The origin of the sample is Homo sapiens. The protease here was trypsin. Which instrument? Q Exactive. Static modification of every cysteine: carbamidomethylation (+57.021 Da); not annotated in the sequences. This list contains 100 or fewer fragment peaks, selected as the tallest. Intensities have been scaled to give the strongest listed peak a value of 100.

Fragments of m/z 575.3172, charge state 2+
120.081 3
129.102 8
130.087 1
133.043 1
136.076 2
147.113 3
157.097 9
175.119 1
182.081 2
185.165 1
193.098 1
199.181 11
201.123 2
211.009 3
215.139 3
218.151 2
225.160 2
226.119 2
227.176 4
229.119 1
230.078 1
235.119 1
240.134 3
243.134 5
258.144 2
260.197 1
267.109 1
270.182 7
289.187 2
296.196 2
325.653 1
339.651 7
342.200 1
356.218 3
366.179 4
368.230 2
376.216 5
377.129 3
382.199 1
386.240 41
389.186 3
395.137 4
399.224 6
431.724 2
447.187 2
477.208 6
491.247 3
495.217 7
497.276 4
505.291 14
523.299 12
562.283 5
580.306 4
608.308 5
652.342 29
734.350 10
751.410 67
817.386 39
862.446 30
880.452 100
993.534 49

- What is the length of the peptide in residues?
  It contains 10 residues.

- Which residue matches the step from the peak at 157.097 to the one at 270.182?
  Gap: 113.085 | Match: leucine or isoleucine (L/I) | Residue mass: 113.084

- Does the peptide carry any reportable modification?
  Yes, it is modified: carbamylation on the N-terminus.

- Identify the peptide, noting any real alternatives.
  {"[Carbamyl]-LLEVEHPAAK": "very likely"}

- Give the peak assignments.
  a1 (129.102); y1-NH3 (130.087); y1 (147.113); b1 (157.097); y2-NH3 (201.123); internal LE-CO (215.139); y2 (218.151); internal EV (229.119); internal HP (235.119); internal PAA (240.134); internal LE (243.134); internal EH (267.109); b2 (270.182); y3 (289.187); internal LEV (342.200); internal VEH (366.179); y4-H2O (368.230); y4 (386.240); b3 (399.224); y8-H2O++ (431.724); internal EVEH (495.217); y9++ (497.276); y5 (523.299); y6 (652.342); y7 (751.410); y8-H2O (862.446); y8 (880.452); y9 (993.534)

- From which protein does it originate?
  T-complex protein 1 subunit alpha (TCP1, P17987), residues 64 to 73.

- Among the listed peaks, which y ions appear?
  y1, y2, y3, y4, y5, y6, y7, y8 and y9.